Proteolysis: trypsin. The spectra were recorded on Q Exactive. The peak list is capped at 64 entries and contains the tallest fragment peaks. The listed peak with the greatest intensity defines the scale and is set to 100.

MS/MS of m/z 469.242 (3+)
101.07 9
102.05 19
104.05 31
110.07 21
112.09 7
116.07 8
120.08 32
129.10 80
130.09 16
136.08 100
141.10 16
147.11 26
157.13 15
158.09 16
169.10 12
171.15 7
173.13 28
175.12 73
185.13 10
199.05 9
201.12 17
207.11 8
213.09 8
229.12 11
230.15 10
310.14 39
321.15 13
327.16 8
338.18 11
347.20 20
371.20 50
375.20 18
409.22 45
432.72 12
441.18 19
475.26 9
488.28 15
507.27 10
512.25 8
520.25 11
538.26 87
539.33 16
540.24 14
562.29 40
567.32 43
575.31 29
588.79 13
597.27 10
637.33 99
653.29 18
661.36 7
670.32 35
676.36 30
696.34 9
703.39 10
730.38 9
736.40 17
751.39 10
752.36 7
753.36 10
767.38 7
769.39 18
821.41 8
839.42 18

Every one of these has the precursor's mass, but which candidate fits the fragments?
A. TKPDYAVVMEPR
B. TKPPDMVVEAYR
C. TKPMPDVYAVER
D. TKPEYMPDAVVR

B. Matches (b and y ions) = 4 for A, 10 for B, 7 for C and 3 for D.

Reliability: very strong
What each peak is:
mz,ion
102.05,immonium E
104.05,immonium M
112.09,immonium R-NH3
136.08,immonium Y
158.09,y1-NH3
175.12,y1
201.12,int. VE-CO
213.09,int. PD
229.12,int. VE
230.15,b2
310.14,int. PPD
321.15,y2-NH3
338.18,y2
409.22,y3
441.18,int. PPDM
520.25,y4-H2O
538.26,y4
540.24,int. PPDMV
588.79,y10++
637.33,y5
653.29,b6-NH3
670.32,b6
736.40,y6
752.36,b7-NH3
769.39,b7